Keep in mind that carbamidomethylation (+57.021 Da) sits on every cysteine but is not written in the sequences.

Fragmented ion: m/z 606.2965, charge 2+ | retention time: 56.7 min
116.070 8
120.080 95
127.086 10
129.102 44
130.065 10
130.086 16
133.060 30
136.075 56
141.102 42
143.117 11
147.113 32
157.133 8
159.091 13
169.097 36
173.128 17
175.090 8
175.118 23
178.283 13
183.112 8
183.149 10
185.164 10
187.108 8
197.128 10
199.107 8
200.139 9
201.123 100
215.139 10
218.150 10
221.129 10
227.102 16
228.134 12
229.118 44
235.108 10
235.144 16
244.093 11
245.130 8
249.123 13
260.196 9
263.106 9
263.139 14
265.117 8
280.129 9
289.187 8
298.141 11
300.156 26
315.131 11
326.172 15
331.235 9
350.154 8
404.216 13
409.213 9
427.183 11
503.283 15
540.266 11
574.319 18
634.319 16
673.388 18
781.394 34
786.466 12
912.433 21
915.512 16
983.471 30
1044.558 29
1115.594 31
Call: DIAMFMVDAAK, 0.99
Modifications: none
Formula: C53H86N12O16S2
Monoisotopic mass: 1210.5726 Da
Intensity explained: 44%
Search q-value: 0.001
Observed mass: 1210.578 Da
Interpreted peaks: [(120.08, "imm(F)"), (129.10, "y1-H2O"), (130.09, "y1-NH3"), (147.11, "y1"), (200.14, "y2-H2O"), (201.12, "a2"), (218.15, "y2"), (229.12, "b2"), (289.19, "y3"), (300.16, "b3"), (350.15, "int. AMF"), (404.22, "y4"), (503.28, "y5"), (540.27, "y10-NH3²⁺"), (634.32, "y6"), (781.39, "y7"), (912.43, "y8"), (983.47, "y9")]

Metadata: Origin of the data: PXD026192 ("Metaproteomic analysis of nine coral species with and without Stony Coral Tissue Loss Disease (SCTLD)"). Sample details: organism: Dichocoenia stokesii; material: coral nubbin (tissue with skeleton). The digesting enzyme was trypsin. These spectra were measured on Orbitrap Fusion Lumos.